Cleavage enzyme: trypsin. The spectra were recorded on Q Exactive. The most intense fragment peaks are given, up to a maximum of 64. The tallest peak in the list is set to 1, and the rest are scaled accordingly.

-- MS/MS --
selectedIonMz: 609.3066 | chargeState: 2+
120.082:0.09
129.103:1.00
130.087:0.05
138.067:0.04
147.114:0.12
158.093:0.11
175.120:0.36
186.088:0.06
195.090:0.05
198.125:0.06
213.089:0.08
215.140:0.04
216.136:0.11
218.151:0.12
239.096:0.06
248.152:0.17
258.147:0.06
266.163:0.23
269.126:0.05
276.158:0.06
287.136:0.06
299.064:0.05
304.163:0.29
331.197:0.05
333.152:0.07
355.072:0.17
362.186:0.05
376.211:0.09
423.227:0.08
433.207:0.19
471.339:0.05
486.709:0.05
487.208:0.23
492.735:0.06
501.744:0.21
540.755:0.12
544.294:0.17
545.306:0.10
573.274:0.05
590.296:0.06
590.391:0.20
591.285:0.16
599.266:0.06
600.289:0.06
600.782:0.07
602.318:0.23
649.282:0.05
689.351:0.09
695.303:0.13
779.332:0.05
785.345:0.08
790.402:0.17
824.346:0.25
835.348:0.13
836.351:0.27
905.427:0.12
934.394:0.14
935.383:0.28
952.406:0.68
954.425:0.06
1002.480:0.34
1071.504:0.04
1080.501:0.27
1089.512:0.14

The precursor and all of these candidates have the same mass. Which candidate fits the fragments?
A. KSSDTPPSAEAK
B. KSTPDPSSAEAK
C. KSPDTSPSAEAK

Option C, KSPDTSPSAEAK. Matched fragment ions of the b and y series: 8 for A, 8 for B and 11 for C.

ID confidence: secure
What each peak is:
129.103: y1-H2O+
1002.480: y10+
602.318: y6+
501.744: y10++
790.402: y8+
1089.512: y11+
147.114: y1+
905.427: y9+
218.151: y2+
216.136: b2+
689.351: y7+
599.266: b6-NH3+
198.125: b2-H2O+
492.735: y10-H2O++
130.087: y1-NH3+
1071.504: b11+